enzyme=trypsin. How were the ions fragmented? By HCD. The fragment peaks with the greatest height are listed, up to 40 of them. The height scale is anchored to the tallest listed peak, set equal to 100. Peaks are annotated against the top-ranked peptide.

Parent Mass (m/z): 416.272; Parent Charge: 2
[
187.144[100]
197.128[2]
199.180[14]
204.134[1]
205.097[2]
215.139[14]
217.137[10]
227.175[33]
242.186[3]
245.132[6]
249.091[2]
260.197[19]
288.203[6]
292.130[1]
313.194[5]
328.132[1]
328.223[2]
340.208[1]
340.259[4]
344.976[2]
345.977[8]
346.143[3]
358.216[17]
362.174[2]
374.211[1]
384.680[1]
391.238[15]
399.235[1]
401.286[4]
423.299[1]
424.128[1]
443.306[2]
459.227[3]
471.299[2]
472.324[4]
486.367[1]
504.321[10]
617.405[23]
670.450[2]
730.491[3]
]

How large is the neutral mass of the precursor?
The expression (m/z − 1.00728) × 2 evaluates to 830.529 Da.

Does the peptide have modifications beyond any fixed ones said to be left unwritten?
Nope.

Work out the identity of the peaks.
260.197 is y2; 391.238 is y3; 504.321 is y4; 617.405 is y5; 730.491 is y6; 215.139 is b2; 328.223 is b3; 242.186 is y2-H2O; 374.211 is y3-NH3; 197.128 is b2-H2O; 423.299 is b4-H2O; 187.144 is a2; 199.180 is int. LL-CO; 217.137 is int. LM-CO; 227.175 is int. LL; 245.132 is int. LM; 340.259 is int. LLL; 358.216 is int. LLM; 471.299 is int. LLLM

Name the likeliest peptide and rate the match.
TLLLMIK, confident, 99%

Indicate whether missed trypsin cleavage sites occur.
Missed cleavages: none.

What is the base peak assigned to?
Identity of m/z 187.144: a2 - the first 2 residues (TL), charge 1+, minus CO.

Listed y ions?
y2, y3, y4, y5 and y6.

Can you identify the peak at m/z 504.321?
Identity of m/z 504.321: y4 - the last 4 residues (LMIK), charge 1+.